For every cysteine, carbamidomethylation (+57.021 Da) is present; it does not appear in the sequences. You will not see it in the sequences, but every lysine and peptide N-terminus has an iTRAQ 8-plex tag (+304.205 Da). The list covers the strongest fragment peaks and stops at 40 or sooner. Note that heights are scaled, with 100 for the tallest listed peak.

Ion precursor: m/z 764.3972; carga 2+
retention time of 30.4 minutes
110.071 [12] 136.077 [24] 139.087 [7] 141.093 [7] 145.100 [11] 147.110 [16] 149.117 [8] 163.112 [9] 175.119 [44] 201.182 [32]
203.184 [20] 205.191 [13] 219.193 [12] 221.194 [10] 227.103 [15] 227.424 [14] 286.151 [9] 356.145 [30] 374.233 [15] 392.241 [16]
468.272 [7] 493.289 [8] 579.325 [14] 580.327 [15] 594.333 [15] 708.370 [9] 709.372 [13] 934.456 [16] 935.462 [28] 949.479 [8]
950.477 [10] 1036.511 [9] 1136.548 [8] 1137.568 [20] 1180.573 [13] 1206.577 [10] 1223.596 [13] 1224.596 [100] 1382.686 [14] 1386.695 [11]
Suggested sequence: STTPEELYQR
Confidence: secure
Backbone bonds with an ion: 6 of 9
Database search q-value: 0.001
Order taken from the database: P4-E5, L7-Q9
Interpreted peaks:
110.071 [12] [unknown] 136.077 [24] [immonium Y] 139.087 [7] [unknown] 141.093 [7] [unknown] 145.100 [11] [unknown] 147.110 [16] [unknown] 149.117 [8] [unknown] 163.112 [9] [unknown] 175.119 [44] [y1] 201.182 [32] [unknown]
203.184 [20] [unknown] 205.191 [13] [unknown] 219.193 [12] [unknown] 221.194 [10] [unknown] 227.103 [15] [unknown] 227.424 [14] [unknown] 286.151 [9] [y2-NH3] 356.145 [30] [internal-PEE] 374.233 [15] [unknown] 392.241 [16] [b1]
468.272 [7] [unknown] 493.289 [8] [b2] 579.325 [14] [y4] 580.327 [15] [unknown] 594.333 [15] [b3] 708.370 [9] [y5] 709.372 [13] [unknown] 934.456 [16] [y7] 935.462 [28] [unknown] 949.479 [8] [b6]
950.477 [10] [unknown] 1036.511 [9] [unknown] 1136.548 [8] [y9] 1137.568 [20] [unknown] 1180.573 [13] [unknown] 1206.577 [10] [unknown] 1223.596 [13] [unknown] 1224.596 [100] [unknown] 1382.686 [14] [unknown] 1386.695 [11] [unknown]

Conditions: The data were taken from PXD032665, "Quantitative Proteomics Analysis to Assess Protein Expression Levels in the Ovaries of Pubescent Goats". This sample is of Capra hircus origin. The sample: strain: Anhui white goat; material: ovary; itraq mix: prepubertal and pubertal ovaries. Enzyme used for proteolysis: trypsin. MS instrument: Q Exactive HF.